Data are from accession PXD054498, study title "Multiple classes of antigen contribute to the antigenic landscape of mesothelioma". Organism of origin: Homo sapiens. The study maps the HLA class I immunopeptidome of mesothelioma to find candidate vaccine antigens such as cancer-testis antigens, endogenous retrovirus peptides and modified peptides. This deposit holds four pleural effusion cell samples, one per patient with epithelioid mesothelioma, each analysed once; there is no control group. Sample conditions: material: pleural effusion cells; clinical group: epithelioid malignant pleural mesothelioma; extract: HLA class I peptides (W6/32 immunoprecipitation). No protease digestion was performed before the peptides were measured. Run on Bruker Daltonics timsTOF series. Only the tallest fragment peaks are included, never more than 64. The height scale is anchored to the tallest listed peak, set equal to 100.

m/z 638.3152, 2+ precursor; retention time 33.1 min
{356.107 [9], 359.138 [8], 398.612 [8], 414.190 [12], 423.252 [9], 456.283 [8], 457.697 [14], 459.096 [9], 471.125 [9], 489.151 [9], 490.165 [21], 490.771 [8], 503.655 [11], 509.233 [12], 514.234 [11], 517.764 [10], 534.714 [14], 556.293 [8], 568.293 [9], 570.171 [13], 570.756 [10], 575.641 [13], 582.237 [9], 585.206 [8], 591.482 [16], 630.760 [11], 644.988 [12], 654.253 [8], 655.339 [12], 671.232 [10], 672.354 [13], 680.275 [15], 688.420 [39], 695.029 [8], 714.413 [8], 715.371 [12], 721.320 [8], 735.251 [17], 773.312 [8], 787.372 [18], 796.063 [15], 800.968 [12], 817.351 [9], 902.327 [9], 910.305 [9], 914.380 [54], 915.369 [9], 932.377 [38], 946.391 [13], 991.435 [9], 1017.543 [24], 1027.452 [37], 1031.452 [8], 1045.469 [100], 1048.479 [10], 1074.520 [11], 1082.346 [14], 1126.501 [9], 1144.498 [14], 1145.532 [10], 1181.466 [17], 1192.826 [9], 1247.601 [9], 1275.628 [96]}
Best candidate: EEDDVTKDIVL
Probability: 99%
Competing matches: none found
Mods: none; Error: -6.5 ppm; Explained intensity: 46%; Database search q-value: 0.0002; Species: Homo sapiens; Observed mass: 1274.616 Da; Residues the ladder does not order: T6-K7, V10-L11
Matched peaks: {"356.107": "b3-H2O+", "456.283": "internal-KDIV", "471.125": "b4-H2O+", "489.151": "b4+", "514.234": "b9-H2O++", "688.420": "y6+", "817.351": "b7+", "914.380": "b8-H2O+", "915.369": "b8-H2O+ iso1", "932.377": "b8+", "1017.543": "y9+", "1027.452": "b9-H2O+", "1045.469": "b9+", "1126.501": "b10-H2O+", "1275.628": "prec+"}